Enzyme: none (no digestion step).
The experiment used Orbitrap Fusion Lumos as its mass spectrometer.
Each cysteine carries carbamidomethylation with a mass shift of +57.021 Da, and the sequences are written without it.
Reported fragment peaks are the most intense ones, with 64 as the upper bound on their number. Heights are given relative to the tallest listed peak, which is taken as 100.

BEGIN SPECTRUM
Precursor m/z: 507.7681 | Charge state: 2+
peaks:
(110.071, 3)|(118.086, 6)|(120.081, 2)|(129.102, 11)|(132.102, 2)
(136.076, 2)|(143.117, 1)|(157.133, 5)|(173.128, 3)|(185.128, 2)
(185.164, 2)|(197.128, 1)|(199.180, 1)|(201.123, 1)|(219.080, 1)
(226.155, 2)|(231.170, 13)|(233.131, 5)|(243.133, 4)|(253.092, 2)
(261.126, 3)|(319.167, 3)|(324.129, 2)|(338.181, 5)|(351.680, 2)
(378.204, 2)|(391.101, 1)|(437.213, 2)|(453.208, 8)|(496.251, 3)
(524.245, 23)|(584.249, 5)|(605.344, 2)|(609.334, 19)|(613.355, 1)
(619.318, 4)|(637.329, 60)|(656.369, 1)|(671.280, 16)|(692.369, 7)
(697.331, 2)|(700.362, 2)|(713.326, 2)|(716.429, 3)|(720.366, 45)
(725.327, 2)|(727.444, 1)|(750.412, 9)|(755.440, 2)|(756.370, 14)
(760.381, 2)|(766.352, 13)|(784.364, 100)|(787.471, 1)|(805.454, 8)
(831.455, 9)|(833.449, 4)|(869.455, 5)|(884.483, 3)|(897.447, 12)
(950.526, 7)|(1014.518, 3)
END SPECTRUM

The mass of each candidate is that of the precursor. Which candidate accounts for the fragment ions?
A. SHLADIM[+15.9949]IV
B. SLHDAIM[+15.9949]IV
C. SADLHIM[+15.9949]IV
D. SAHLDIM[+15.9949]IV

Option B, SLHDAIM[+15.9949]IV.

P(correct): 99%
Assigned peaks: y1 118.086, y2 231.170, y3 378.204, b2 201.123, b3 338.181, b4 453.208, b5 524.245, b6 637.329, b6 2+ 319.167, b7 784.364, b8 897.447, y6-CH4SO 613.355, y7-CH4SO 750.412, b6-H2O 619.318, b7-CH4SO 720.366, b7-H2O 766.352, b8-CH4SO 833.449, a2 173.128, a5 496.251, a6 609.334, a7 756.370, a8 869.455, internal AI-CO 157.133, internal AI 185.128, internal IM[+15.9949]-CO 233.131, internal HD 253.092, internal IM[+15.9949] 261.126, internal HDA 324.129, internal LHDA 437.213, immonium H 110.071